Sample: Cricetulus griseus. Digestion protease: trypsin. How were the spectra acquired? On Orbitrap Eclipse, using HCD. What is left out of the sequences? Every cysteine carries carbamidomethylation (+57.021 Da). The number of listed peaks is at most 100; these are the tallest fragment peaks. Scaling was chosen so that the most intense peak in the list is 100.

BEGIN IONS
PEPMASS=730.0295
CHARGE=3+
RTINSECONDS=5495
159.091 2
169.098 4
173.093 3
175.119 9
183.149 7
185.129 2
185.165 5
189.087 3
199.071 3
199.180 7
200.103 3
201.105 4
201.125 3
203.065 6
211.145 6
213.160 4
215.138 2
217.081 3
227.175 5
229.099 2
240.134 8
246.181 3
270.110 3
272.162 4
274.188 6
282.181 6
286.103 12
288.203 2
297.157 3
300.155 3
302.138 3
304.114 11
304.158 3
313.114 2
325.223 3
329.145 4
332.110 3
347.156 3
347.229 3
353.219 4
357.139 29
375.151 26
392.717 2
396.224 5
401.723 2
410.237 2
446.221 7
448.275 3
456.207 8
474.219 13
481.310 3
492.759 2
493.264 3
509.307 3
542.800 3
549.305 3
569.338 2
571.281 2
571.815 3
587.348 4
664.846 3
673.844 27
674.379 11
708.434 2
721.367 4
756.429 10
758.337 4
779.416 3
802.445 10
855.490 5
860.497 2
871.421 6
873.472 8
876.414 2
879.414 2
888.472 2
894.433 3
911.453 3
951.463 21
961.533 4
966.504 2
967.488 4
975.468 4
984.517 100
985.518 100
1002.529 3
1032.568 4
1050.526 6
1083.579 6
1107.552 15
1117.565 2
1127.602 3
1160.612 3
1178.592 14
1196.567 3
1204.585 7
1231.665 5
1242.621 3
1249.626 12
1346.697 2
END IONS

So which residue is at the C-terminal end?
R, that is, arginine.

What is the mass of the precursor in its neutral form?
2187.067 Da, where the mass equals 3 times (m/z − 1.00728).

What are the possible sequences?
IAQNESDLISDEAQSDLALR
Confidence: 99%

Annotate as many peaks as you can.
y1 at 175.119 | b2 at 185.129 | y2 at 288.203 | DLA internal at 300.155 | EAQ internal at 329.145 | ESD internal at 332.110 | y7-H2O²⁺ at 392.717 | y7²⁺ at 401.723 | y9-H2O²⁺ at 492.759 | y5-H2O at 569.338 | y5 at 587.348 | y6 at 674.379 | b7 at 758.337 | y7 at 802.445 | b8 at 871.421 | y8 at 873.472 | b9-H2O at 966.504 | b9-NH3 at 967.488 | b9 at 984.517 | b9 13C at 985.518 | y9 at 1002.529 | y10 at 1117.565 | y11 at 1204.585
Looks chimeric with: SDTAVPMPLLEER (2+), giving b2 at 203.065 | b3 at 304.114 | b4 at 375.151 | b5 at 474.219 | y6 at 756.429